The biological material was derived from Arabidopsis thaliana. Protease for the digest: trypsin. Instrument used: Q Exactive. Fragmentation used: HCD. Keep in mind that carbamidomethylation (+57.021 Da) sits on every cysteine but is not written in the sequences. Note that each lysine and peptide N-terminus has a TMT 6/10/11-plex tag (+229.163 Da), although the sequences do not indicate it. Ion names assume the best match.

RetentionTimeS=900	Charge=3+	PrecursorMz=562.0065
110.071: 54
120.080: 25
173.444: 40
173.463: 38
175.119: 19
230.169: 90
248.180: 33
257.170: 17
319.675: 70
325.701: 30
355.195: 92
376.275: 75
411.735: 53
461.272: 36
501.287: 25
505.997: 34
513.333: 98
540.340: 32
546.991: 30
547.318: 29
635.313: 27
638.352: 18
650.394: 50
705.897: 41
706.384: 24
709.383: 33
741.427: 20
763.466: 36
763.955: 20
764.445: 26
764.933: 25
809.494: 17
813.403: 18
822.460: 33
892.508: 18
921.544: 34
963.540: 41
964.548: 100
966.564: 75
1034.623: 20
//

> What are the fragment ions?
376.28 is y1, 513.33 is y2, 257.17 is y2(2+), 650.39 is y3, 325.70 is y3(2+), 763.47 is y4, 501.29 is b3, 638.35 is b4, 319.68 is b4(2+), 709.38 is b5, 355.20 is b5(2+), 822.46 is b6, 411.74 is b6(2+), 921.54 is b7, 461.27 is b7(2+), 1034.62 is b8, 110.07 is immonium H, 230.17 is tag ion

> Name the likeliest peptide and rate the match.
DGVHAIVLHHK
Confidence: very strong, 99%

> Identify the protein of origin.
Non-lysosomal glucosylceramidase (C24_LOCUS17486, A0A5S9XRL0), residues 258 to 268; it is shared, with other genes numbering 4.

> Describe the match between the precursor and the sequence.
The deviation from the calculated m/z of 562.0068 is -0.6 ppm.